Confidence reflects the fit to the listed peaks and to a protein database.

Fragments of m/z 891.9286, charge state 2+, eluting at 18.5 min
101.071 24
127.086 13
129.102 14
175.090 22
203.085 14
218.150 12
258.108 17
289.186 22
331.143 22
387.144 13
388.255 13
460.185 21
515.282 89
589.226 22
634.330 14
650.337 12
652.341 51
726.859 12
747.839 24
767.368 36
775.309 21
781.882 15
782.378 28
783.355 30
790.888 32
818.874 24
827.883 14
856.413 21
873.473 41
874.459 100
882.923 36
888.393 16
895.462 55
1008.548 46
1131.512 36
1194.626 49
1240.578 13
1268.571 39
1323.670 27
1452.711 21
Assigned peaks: 101.07 = immonium Q, 129.10 = y1-H2O, 175.09 = a2, 203.09 = b2, 218.15 = y2, 258.11 = QE internal, 289.19 = y3, 331.14 = b3, 460.19 = b4, 515.28 = y5, 589.23 = b5, 634.33 = y6-H2O, 652.34 = y6, 726.86 = y12++, 747.84 = b12++, 767.37 = y7, 775.31 = b6, 781.88 = y13-H2O++, 782.38 = y13-NH3++, 783.36 = b13++, 790.89 = y13++, 818.87 = b14++, 856.41 = y14++, 882.92 = p-H2O++, 888.39 = b7, 895.46 = y8, 1008.55 = y9, 1131.51 = b9, 1194.63 = y10, 1240.58 = a10, 1268.57 = b10, 1323.67 = y11, 1452.71 = y12
First choice: AMQEEWLKDHPEAAK
Chance of being right: 0.99
Modified residues: none; Molecular formula: C78H119N21O25S; Theoretical neutral mass: 1781.8407 Da; Precursor mass error: +1.1 ppm; Explained intensity: 82%; Bonds covered: 13 of 14; Neutral mass: 1781.843 Da; Order not shown by the fragments: P11-E12

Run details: Species of origin: Akkermansia muciniphila ATCC BAA-835. Sample conditions: strain: MucT (ATCC BAA-835); material: cells; medium: basal medium; treatment: vehicle control; time: 21 h. Digestion enzyme: trypsin. Spectra were recorded on Orbitrap Exploris 480 using HCD fragmentation.